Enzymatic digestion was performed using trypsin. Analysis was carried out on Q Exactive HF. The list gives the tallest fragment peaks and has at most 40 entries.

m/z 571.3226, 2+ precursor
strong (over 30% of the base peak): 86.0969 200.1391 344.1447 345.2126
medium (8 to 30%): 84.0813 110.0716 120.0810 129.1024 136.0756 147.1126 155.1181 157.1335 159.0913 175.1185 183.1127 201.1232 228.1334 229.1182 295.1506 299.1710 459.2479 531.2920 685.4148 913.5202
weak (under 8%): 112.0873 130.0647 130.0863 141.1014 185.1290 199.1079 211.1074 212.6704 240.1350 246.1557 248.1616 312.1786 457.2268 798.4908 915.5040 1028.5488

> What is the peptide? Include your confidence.
LDDIILFHR [99%]

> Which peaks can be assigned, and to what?
- 175.1185: y1 +R
- 312.1786: y2 +H
- 459.2479: y3 +F
- 685.4148: y5 +IL
- 798.4908: y6 +I
- 913.5202: y7 +D
- 1028.5488: y8 +D
- 229.1182: b2 +LD
- 344.1447: b3 +D
- 457.2268: b4 +I
- 295.1506: y2-NH3
- 211.1074: b2-H2O
- 201.1232: a2
- 86.0969: immonium L/I
- 110.0716: immonium H
- 112.0873: immonium R-NH3
- 120.0810: immonium F